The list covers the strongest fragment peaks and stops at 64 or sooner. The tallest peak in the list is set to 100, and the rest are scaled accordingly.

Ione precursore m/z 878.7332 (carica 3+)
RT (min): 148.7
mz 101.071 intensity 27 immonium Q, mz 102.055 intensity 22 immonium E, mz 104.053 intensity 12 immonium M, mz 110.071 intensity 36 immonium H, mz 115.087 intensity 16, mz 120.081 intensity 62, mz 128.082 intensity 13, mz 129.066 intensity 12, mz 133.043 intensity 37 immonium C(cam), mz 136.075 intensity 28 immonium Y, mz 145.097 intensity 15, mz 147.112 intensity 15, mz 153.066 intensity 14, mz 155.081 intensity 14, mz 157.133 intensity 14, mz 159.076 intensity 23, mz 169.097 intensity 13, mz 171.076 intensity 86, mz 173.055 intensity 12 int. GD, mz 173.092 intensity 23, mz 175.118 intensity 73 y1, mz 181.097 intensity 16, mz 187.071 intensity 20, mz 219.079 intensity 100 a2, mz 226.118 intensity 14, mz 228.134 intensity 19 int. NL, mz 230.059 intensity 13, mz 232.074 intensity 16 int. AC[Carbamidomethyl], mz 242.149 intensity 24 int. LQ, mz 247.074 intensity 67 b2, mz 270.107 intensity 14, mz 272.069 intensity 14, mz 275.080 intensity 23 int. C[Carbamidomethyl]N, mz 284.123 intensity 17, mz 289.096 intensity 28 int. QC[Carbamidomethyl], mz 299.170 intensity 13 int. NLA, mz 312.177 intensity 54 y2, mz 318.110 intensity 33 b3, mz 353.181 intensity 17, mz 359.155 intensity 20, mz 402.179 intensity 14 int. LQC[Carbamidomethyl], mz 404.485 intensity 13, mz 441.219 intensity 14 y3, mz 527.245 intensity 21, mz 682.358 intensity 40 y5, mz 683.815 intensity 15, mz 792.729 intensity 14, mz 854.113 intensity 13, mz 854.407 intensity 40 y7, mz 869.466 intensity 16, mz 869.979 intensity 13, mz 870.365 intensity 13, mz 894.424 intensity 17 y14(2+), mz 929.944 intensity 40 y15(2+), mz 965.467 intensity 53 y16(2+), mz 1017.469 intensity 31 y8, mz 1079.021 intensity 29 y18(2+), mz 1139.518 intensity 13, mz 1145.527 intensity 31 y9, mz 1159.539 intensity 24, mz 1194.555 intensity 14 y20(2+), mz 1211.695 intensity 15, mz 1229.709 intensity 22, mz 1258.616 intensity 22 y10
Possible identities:
1. DMAC[Carbamidomethyl]NLAALQC[Carbamidomethyl]QIQYGDLQEHR, 99%
Chemical formula: C108H172N34O37S3; Theoretical neutral mass: 2633.1785 Da; Precursor error: -0.3 ppm; Share of listed intensity explained: 60%; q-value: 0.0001; From protein: BMA-TLN-1, isoform a (bma-tln-1, A0A0J9Y905); Residues: 251-272; Taxon: Brugia malayi; Stretches of unproven order: D1-M2, N5-L6, L9-Q12, G16-D17, L18-Q19

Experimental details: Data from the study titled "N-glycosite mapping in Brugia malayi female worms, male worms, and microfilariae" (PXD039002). The biological source of the sample is Brugia malayi. Experimental condition: material: whole worms; time: adult male; treatment: PNGase F deglycosylation in 18O water; extract: total tryptic peptides (no enrichment). Proteolytic enzyme: trypsin. The mass spectrometer was Q Exactive.